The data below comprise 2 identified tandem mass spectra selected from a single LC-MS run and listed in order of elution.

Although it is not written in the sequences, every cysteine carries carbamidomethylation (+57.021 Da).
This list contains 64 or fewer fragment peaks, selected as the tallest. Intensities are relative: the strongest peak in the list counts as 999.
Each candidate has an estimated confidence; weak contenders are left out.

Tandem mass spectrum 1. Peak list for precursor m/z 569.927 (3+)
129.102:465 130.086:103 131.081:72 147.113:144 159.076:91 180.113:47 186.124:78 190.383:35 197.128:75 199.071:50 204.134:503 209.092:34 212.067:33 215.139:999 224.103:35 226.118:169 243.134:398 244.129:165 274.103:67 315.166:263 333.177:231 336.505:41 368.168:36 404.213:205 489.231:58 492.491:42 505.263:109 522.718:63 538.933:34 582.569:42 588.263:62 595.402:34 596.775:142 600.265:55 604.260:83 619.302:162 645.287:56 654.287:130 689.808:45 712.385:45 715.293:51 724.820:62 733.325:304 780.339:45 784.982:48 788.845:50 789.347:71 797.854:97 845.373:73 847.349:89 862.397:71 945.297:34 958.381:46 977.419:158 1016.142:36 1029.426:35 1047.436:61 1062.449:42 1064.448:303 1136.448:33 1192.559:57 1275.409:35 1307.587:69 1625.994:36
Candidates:
1. LESADKSDQN[+0.9840]NTAEGK (85%)
2. LESADKSDQ[+0.9840]NNTAEGK (15%)
Localization is not certain.
Annotation for the leading candidate: y1 +K at 147.113; y2 +G at 204.134; y3 +E at 333.177; y4 +A at 404.213; y5 +T at 505.263; y6 +N at 619.302; y8 +QN[+0.9840] at 862.397; y9 +D at 977.419; y10 +S at 1064.448; y11^2+ +K at 596.775; y12^2+ +D at 654.287; y13^2+ +A at 689.808; y14^2+ +S at 733.325; y15^2+ +E at 797.854; b2 +LE at 243.134; y1-H2O at 129.102; y1-NH3 at 130.086; y2-H2O at 186.124; y3-H2O at 315.166; y5-H2O^2+ at 244.129; y8-NH3 at 845.373; y11-NH3^2+ at 588.263; y12-H2O^2+ at 645.287; y15-H2O^2+ at 788.845; a2 at 215.139; internal-SA-CO at 131.081; internal-SA at 159.076; internal-SAD at 274.103; y15-H2O^2+ 13C at 789.347

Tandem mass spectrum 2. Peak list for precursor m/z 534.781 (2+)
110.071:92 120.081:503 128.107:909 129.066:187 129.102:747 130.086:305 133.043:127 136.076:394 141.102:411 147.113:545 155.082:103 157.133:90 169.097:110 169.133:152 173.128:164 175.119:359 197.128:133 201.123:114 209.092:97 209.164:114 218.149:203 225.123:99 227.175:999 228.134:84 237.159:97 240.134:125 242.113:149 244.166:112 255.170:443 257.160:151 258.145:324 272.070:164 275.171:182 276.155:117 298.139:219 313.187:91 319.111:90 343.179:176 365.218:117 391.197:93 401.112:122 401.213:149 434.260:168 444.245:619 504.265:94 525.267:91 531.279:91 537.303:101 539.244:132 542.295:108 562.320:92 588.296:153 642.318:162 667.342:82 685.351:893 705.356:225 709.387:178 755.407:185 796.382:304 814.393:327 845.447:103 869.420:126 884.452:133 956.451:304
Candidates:
1. [+42.0106]-LVEPGSPAEK (99%)
Annotation: y1 +K at 147.113; y2 +E at 276.155; y4 +PA at 444.245; y5 +S at 531.279; y6 +G at 588.296; y7 +P at 685.351; y7^2+ at 343.179; y8 +E at 814.393; b2 +[+42.0106]-LV at 255.170; y1-H2O at 129.102; y1-NH3 at 130.086; y2-H2O at 258.145; y7-H2O at 667.342; y8-H2O at 796.382; b2-H2O at 237.159; a1 at 128.107; a2 at 227.175; internal-PA-CO at 141.102; internal-PG at 155.082; internal-PA at 169.097; internal-PGS at 242.113; internal-PAE at 298.139; internal-PGSPAE at 539.244

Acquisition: This one is from Homo sapiens. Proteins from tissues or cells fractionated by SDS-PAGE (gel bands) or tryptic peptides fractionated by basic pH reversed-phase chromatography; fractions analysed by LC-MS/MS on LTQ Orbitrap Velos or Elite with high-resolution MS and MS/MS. Experimental condition: clinical group: histologically normal; time: adult; material: CD8+ T cells; extract: SDS-PAGE gel protein fractionation; method: gel fractionation, LTQ Orbitrap Elite; fraction: 15. The proteins underwent trypsin digestion. Fragmentation: HCD.